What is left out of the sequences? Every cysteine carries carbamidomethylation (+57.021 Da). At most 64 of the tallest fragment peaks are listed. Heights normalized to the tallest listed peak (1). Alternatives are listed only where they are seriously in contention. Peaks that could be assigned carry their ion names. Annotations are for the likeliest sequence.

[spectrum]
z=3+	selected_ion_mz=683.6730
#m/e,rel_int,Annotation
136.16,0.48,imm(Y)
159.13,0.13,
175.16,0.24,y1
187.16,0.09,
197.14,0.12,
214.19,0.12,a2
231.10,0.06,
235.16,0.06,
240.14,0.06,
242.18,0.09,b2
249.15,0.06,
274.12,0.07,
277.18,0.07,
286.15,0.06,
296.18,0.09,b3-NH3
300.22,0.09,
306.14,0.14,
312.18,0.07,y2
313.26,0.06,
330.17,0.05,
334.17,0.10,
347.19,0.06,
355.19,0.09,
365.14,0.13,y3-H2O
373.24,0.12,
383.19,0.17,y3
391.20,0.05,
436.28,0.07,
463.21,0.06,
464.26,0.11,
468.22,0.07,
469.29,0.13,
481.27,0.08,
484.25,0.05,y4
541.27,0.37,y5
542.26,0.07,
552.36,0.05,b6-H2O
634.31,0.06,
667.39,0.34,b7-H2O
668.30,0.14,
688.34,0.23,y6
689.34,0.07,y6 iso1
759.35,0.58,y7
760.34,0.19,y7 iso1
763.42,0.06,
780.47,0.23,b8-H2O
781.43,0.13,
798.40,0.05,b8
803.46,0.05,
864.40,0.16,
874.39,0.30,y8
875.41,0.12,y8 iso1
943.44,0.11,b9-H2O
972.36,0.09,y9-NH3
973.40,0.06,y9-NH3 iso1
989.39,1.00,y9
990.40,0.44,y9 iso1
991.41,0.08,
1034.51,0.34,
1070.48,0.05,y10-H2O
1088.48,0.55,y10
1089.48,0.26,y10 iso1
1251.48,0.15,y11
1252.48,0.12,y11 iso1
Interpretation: QLASVADLYVN(+0.98)DAFGTAHR
P(correct): 0.90
Other possibilities: none
Modifications: deamidation on N11
Molecular formula: C90H137N25O30
Calculated monoisotopic mass: 2047.9963 Da
Intensity explained: 68%
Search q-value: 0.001
Protein: Phosphoglycerate kinase (pgk, Q10Z46)
Position in protein: 136-154
Species: Trichodesmium erythraeum
Measured neutral mass: 2047.997 Da

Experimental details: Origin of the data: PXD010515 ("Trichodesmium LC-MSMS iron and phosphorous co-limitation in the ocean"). The origin of the sample is Trichodesmium erythraeum IMS101. Sample conditions: strain: IMS101. Proteolysis: trypsin. Analysis was carried out on Orbitrap Fusion. Fragments were measured at unit resolution, so match them within 0.5 m/z.